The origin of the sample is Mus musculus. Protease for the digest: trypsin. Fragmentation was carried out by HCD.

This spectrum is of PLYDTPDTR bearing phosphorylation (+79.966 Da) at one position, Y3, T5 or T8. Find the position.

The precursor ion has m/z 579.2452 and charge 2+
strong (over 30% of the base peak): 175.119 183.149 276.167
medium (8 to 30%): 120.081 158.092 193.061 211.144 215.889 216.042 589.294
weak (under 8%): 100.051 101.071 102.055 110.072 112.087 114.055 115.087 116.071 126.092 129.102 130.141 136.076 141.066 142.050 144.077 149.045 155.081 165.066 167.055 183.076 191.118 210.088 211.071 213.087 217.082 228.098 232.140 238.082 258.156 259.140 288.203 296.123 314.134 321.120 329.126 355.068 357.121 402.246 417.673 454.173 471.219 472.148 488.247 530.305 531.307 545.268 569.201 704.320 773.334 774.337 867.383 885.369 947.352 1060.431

The modification is placed on Y3, which gives PLY(ph)DTPDTR. Fits Y3, not T5: b3 at 454.173, b4 at 569.201 and y5 at 589.294. When tested against y2 at 276.167, b3 at 454.173 and y5 at 589.294, the placement at Y3 holds and the placement at T8 does not.

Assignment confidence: 0.99
Peak assignments: 112.087 = R-NH3 immonium, 136.076 = Y immonium, 158.092 = y1-NH3, 175.119 = y1, 183.149 = a2, 211.144 = b2, 213.087 = internal PD, 216.042 = Y(ph) immonium, 217.082 = internal DT, 258.156 = y2-H2O, 259.140 = y2-NH3, 276.167 = y2, 296.123 = internal DTP-H2O, 314.134 = internal DTP, 329.126 = internal LY(ph)-CO, 357.121 = internal LY(ph), 454.173 = b3, 471.219 = y4-NH3, 472.148 = internal LY(ph)D, 488.247 = y4, 569.201 = b4, 589.294 = y5, 704.320 = y6, 947.352 = y7, 1060.431 = y8